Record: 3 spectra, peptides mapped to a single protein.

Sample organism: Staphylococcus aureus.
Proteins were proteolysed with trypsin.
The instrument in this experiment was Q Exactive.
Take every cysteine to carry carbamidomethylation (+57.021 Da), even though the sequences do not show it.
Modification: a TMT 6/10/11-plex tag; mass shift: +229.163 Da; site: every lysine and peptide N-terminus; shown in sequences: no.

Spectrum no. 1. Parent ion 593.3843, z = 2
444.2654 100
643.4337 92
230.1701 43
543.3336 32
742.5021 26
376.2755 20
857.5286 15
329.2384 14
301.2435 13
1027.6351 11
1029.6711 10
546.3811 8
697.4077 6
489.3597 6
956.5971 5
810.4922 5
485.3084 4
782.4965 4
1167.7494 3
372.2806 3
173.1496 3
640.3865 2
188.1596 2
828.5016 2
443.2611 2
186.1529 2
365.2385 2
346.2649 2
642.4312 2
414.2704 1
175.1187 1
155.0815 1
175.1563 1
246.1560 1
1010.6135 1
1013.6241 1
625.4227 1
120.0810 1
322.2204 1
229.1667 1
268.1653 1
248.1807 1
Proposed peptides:
1. VDVPGLK - 99%
Interpreted peaks: y1 +K (376.28), y2 +L (489.36), y3 +G (546.38), y4 +P (643.43), y4++ (322.22), y5 +V (742.50), y6 +D (857.53), b1 +V (329.24), b2 +D (444.27), b3 +V (543.33), b4 +P (640.39), b5 +G (697.41), b6 +L (810.49), y4-H2O (625.42), a1 (301.24), a6 (782.50), internal PG (155.08), internal PGL (268.17), cleaved tag (230.17)

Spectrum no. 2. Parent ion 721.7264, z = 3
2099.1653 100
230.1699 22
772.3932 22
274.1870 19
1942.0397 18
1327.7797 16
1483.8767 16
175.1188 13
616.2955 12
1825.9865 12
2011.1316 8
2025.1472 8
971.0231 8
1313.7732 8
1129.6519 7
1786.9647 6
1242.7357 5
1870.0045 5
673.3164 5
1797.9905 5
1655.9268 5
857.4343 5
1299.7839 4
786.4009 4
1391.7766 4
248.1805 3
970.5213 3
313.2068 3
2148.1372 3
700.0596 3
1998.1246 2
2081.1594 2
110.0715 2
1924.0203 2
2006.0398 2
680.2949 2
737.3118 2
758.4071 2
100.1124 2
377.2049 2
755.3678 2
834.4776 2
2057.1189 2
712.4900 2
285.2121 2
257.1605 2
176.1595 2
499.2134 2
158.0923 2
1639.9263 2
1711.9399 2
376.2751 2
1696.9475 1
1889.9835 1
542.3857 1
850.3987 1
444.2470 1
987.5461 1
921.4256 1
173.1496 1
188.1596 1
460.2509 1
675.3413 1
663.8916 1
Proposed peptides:
1. M(ox)MGDGIAIKPSQGEVR - 98%
Interpreted peaks: y1 +R (175.12), y2 +V (274.19), y4 +GE (460.25), y6 +SQ (675.34), y7 +P (772.39), y8 +K (1129.65), y9 +I (1242.74), y10 +A (1313.77), y12 +GI (1483.88), y14 +GD (1655.93), y15 +M (1786.96), b1 +M(ox) (377.20), b4 +MGD (680.29), b5 +G (737.31), b6 +I (850.40), b9 +AIK (1391.78), b14 (1889.98), y1-NH3 (158.09), y2-NH3 (257.16), y7-NH3 (755.37), b2-CH4SO (444.25), b4-CH4SO (616.30), b5-CH4SO (673.32), b6-CH4SO (786.40), b7-CH4SO (857.43), b8-CH4SO (970.52), b9-CH4SO (1327.78), b12-CH4SO (1639.93), b13-CH4SO (1696.95), b14-CH4SO (1825.99), internal PSQGE (499.21), internal AIK (542.39), cleaved tag (230.17)

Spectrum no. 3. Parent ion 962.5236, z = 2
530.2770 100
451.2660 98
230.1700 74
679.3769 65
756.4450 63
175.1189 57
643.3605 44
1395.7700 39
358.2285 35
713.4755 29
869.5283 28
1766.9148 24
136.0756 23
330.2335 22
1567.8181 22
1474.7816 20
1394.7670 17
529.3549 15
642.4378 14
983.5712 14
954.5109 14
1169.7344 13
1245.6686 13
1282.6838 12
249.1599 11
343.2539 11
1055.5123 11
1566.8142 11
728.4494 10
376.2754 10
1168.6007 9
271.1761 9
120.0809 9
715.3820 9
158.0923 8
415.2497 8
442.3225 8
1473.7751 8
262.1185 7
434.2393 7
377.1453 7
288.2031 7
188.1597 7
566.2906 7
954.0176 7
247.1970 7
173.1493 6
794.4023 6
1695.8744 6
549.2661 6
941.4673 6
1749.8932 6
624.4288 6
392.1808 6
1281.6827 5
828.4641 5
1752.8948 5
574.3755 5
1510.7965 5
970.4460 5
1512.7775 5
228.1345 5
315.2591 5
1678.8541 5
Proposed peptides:
1. QGDLLINFDLDYIR - 99%
Interpreted peaks: y1 +R (175.12), y2 +I (288.20), y3 +Y (451.27), y4 +D (566.29), y5 +L (679.38), y6 +D (794.40), y7 +F (941.47), y8 +N (1055.51), y9 +I (1168.60), y10 +L (1281.68), y11 +L (1394.77), y13 +GD (1566.81), b1 +Q (358.23), b2 +G (415.25), b3 +D (530.28), b4 +L (643.36), b5 +L (756.45), b6 +I (869.53), b7 +N (983.57), b9 +FD (1245.67), b11 +LD (1473.78), y1-NH3 (158.09), y2-NH3 (271.18), y3-NH3 (434.24), y4-NH3 (549.27), a1 (330.23), a5 (728.45), internal IN (228.13), internal NF (262.12), internal NFD (377.15), internal LDY (392.18), F immonium (120.08), Y immonium (136.08), cleaved tag (230.17)

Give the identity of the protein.
PTS system glucose-specific EIICBA component (ptsG, Q99X32).

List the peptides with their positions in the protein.
VDVPGLK (461-467), MMGDGIAIKPSQGEVR (558-573), QGDLLINFDLDYIR (628-641).

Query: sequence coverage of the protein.
Out of 681 residues, 37; that is 5%.